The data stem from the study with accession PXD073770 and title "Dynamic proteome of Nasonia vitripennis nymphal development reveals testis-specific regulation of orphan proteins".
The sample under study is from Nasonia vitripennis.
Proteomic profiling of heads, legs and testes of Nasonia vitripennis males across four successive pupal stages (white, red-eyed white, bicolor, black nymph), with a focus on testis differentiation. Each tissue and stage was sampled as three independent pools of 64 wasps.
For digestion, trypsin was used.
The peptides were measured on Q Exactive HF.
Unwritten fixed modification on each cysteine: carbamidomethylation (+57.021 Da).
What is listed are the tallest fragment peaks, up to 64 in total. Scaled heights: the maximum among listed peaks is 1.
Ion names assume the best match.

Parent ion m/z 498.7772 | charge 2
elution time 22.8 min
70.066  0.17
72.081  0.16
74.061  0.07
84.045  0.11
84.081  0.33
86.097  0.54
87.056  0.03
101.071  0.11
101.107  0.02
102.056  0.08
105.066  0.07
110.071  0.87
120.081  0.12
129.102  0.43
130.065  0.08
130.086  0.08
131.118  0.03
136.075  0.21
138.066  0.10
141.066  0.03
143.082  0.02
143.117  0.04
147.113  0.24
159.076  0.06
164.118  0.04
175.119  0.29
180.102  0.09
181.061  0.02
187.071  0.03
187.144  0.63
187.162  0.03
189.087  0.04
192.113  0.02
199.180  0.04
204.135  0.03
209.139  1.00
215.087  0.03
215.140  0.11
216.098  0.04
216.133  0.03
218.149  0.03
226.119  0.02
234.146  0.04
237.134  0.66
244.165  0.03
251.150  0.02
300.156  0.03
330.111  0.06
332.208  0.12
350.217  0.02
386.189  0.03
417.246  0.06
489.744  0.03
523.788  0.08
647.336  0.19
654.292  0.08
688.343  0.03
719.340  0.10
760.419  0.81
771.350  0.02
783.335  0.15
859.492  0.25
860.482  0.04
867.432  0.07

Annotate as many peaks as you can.
y1 at 175.12; y3 at 417.25; y5 at 647.34; y6 at 760.42; y7 at 859.49; b2 at 237.13; b3 at 350.22; b3-H2O at 332.21; a2 at 209.14; int(IT-CO) at 187.14; int(IT) at 215.14; imm. V at 72.08; imm. T at 74.06; imm. E-H2O at 84.05; imm. L/I at 86.10; imm. E at 102.06; imm. H at 110.07

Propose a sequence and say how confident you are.
HVITEIER (confident)

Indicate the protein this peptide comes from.
Galactokinase (100120082, A0A7M7G1E9), residues 280 to 287.

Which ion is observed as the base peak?
m/z 209.139 represents a2, namely the first 2 residues (HV), charge 1+, minus CO.